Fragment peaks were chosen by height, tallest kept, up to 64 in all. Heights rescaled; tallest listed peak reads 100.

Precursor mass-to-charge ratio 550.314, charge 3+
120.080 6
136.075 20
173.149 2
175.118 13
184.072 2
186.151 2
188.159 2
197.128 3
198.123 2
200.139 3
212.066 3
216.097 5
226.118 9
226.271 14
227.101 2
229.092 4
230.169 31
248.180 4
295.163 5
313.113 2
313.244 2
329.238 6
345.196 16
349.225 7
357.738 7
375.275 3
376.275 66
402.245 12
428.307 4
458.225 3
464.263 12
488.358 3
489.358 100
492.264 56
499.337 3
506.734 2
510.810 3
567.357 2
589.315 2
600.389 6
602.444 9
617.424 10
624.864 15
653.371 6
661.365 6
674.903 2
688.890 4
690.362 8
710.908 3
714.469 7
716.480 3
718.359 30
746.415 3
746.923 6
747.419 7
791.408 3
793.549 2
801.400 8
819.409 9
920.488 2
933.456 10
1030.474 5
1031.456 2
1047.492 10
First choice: (tmt)-DFPETNNILK(tmt), 99%
Chemical formula: C69[13C]8H123N15[15N]2O22; Calculated monoisotopic mass: 1647.9238 Da; Backbone bonds with an ion: 9 of 9; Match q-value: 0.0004; From protein: GMP synthase [glutamine-hydrolyzing] (GMPS, P49915); Location: 458-467; Protein's organism: Homo sapiens; Stretches of unproven order: none
What each peak is: 120.08 -> imm(F), 216.10 -> internal TN, 227.10 -> internal PE, 229.09 -> internal NN, 230.17 -> tag ion, 345.20 -> b1, 376.28 -> y1, 489.36 -> y2, 492.26 -> b2, 589.32 -> b3, 602.44 -> y3, 690.36 -> a4, 716.48 -> y4, 718.36 -> b4, 791.41 -> a5, 801.40 -> b5-H2O, 819.41 -> b5, 933.46 -> b6, 1030.47 -> b7-NH3, 1047.49 -> b7

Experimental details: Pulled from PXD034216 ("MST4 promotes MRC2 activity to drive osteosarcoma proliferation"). Sample from Homo sapiens. Recorded for this sample: strain: SaOS-2; material: osteosarcoma cells; tmt mix: MST4 overexpression and empty vector control, three replicates each. Protease used: trypsin. Spectra from Orbitrap Fusion, fragmentation method HCD.